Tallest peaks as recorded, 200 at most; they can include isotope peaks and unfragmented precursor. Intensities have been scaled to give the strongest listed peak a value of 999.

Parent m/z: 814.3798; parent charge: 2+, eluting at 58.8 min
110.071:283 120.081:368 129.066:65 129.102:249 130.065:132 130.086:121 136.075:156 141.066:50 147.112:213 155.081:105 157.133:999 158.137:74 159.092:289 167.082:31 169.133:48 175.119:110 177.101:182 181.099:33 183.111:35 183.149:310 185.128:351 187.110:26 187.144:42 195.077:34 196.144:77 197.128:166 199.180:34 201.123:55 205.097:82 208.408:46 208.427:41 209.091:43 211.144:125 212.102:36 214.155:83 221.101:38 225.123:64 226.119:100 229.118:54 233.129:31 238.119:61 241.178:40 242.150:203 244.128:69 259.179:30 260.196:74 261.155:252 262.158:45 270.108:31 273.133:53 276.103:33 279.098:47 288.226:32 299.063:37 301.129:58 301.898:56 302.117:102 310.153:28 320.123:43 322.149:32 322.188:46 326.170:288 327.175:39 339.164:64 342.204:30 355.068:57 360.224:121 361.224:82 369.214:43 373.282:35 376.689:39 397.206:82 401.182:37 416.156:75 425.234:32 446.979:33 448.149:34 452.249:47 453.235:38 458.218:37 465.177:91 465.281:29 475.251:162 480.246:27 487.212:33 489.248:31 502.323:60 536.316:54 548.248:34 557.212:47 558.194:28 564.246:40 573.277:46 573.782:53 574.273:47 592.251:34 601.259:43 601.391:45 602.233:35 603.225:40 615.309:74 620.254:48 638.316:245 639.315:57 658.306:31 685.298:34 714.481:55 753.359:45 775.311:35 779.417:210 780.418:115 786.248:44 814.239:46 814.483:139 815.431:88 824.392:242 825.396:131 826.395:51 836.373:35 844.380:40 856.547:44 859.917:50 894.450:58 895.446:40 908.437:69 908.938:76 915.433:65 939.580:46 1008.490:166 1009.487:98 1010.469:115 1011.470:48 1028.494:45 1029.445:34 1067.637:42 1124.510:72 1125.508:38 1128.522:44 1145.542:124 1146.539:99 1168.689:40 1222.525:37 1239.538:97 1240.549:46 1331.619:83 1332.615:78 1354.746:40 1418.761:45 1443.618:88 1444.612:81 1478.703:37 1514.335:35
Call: AIGFDNWWYDVNK (99%)
Formula: C78H102N18O21 | Mass error: -1.0 ppm | Bonds covered: 11 of 12 | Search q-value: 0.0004 | Termini: one end was not made by the enzyme | Residues the ladder does not order: A1-I2
Annotation: 147.112 is y1 +K | 261.155 is y2 +N | 360.224 is y3 +V | 475.251 is y4 +D | 638.316 is y5 +Y | 824.392 is y6 +W | 1010.469 is y7 +W | 1124.510 is y8 +N | 1239.538 is y9 +D | 1443.618 is y11 +GF | 185.128 is b2 +AI | 242.150 is b3 +G | 129.102 is y1-H2O | 130.086 is y1-NH3 | 244.128 is y2-NH3 | 458.218 is y4-NH3 | 685.298 is y10-NH3++ | 601.259 is b6-NH3 | 157.133 is a2 | 214.155 is a3 | 177.101 is internal-GF-CO | 205.097 is internal-GF | 273.133 is internal-NW-CO | 279.098 is internal-YD | 301.129 is internal-NW | 320.123 is internal-GFD | 416.156 is internal-DNW | 465.177 is internal-WYD | 564.246 is internal-WYDV | 602.233 is internal-DNWW | 120.081 is F immonium | 136.075 is Y immonium | 159.092 is W immonium | 158.137 is a2 isotope | 262.158 is y2 isotope | 639.315 is y5 isotope | 825.396 is y6 isotope | 826.395 is y6 2nd isotope | 1011.470 is y7 isotope | 1125.508 is y8 isotope | 1240.549 is y9 isotope | 1444.612 is y11 isotope

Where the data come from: Protein digestion was performed with trypsin. Measured on Q Exactive (HCD).